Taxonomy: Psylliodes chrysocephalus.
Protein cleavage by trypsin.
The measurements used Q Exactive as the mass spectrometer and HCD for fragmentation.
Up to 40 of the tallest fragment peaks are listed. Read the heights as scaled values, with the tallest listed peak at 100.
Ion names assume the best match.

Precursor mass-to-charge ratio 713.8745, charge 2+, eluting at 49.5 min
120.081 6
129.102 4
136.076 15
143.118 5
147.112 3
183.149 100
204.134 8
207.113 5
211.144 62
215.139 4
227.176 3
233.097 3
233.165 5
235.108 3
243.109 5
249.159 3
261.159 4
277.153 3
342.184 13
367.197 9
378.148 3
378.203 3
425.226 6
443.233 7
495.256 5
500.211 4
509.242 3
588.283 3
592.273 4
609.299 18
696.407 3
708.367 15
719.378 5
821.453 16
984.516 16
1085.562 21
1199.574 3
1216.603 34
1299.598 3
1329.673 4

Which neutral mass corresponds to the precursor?
1425.734 Da, obtained as 2 × (m/z − 1.00728).

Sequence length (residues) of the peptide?
Residue count: 12.

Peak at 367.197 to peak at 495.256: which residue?
The two peaks differ by 128.059; this matches glutamine (Q), residue mass 128.059.

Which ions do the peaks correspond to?
147.112 → y1 +K
204.134 → y2 +G
367.197 → y3 +Y
495.256 → y4 +Q
609.299 → y5 +N
708.367 → y6 +V
821.453 → y7 +L
984.516 → y8 +Y
1085.562 → y9 +T
1216.603 → y10 +M
211.144 → b2 +PI
342.184 → b3 +M
443.233 → b4 +T
719.378 → b6 +YL
129.102 → y1-18
592.273 → y5-17
1199.574 → y10-17
425.226 → b4-18
588.283 → b5-18
183.149 → a2
233.097 → int. MT
243.109 → int. NQ
249.159 → int. YL-28
277.153 → int. YL
378.203 → int. TYL
509.242 → int. IMTY
136.076 → imm Y

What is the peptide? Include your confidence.
PIMTYLVNQYGK, 99%

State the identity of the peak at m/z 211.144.
You are looking at b2 at m/z 211.144, which corresponds to the first 2 residues (PI), charge 1+.

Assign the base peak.
m/z 183.149 is assigned as a2, that is, the first 2 residues (PI), charge 1+, minus CO.

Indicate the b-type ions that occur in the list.
b2, b3, b4 and b6.

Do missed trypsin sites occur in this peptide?
There are none.